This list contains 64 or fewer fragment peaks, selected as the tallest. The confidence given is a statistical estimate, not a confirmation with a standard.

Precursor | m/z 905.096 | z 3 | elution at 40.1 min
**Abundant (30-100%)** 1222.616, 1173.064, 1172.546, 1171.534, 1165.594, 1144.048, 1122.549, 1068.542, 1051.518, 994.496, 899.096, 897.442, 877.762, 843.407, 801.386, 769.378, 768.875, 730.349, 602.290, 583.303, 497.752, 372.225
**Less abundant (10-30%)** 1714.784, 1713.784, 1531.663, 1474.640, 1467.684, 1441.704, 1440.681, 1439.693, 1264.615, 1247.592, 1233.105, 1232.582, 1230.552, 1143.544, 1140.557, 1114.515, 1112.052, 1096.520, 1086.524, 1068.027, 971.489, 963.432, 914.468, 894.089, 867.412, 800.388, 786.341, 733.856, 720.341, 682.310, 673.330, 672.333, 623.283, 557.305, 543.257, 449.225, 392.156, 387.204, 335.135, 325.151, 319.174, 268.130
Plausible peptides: {"QGPGGPSGERGPP[Oxidation]GP[Oxidation]MGPPGLAGAPGESGR": "very low", "QGPGGPSGERGPP[Oxidation]GPM[Oxidation]GPPGLAGAPGESGR": "very low"}
Same sequence; the site is what is uncertain.
Peak annotations (first sequence): int GPP[Oxidation] at 268.130, y(3) at 319.174, int GPP[Oxidation]G at 325.151, y(10)-NH3++ at 449.225, y(13)++ at 583.303, y(6) at 602.290, y(7) at 673.330, y(8) at 730.349, y(16)++ at 733.856, y(9) at 801.386, y(28)+++ at 843.407, y(19)++ at 867.412, y(10)-NH3 at 897.442, precursor-H2O+++ at 899.096, y(10) at 914.468, b(11)-NH3 at 963.432, y(11) at 971.489, y(12)-NH3 at 1051.518, y(12) at 1068.542, b(25)-NH3++ at 1096.520, y(13) at 1165.594, b(13)-H2O at 1172.546, y(14) at 1222.616, b(14)-NH3 at 1230.552, b(28)-H2O++ at 1232.582, b(14) at 1247.592, y(28)++ at 1264.615, b(16)-NH3 at 1474.640, b(17)-NH3 at 1531.663

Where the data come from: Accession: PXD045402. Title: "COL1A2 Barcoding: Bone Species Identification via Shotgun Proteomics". Bone powder decalcified with 0.5 M EDTA, collagen gelatinized at 80°C in ammonium bicarbonate, trypsin digestion, SDB StageTip desalting; nanoLC (EASY-nLC1000) MS/MS on Q Exactive. Sample conditions: material: bone; organism: Xiphias gladius (swordfish); extract: EDTA-decalcified, heat-gelatinized collagen, trypsin digest. Digestion protease: trypsin. Note that the data were acquired on Q Exactive with HCD fragmentation.